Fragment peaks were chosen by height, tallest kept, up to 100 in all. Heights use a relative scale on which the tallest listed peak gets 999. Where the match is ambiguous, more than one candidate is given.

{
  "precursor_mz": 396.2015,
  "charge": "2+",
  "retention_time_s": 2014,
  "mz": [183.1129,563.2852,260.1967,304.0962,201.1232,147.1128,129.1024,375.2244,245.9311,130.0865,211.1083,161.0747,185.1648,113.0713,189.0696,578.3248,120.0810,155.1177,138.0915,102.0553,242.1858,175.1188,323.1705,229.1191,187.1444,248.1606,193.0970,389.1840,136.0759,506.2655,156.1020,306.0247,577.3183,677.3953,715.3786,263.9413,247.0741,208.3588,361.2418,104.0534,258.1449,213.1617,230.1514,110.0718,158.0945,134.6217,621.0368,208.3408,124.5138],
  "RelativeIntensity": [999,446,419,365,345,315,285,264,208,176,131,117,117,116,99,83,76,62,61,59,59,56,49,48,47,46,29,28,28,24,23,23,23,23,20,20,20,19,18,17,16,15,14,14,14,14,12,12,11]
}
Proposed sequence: EVGMDLK
ID confidence: near certain
PTMs: none
Formula: C33H58N8O12S
Theoretical neutral mass: 790.3895 Da
Precursor mass error: -1.3 ppm
Explained intensity: 59%
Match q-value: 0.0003
Protein: Hydroxyacid-oxoacid transhydrogenase, mitochondrial (ADHFE1, Q8IWW8)
Position in protein: 63-69
Species: Homo sapiens
Assignments: y5 at 563.2852, y2 at 260.1967, internal GMD at 304.0962, a2 at 201.1232, y1 at 147.1128, y1-H2O at 129.1024, y3 at 375.2244, y1-NH3 at 130.0865, b2-H2O at 211.1083, internal GM-CO at 161.0747, internal GM at 189.0696, a1 at 102.0553, y2-H2O at 242.1858, y6-NH3++ at 323.1705, b2 at 229.1191, y4 at 506.2655, internal MD at 247.0741, M immonium at 104.0534, a3 at 258.1449

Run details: The analysed material came from Homo sapiens. The digest was prepared with trypsin. Mass spectrometer: Q Exactive HF.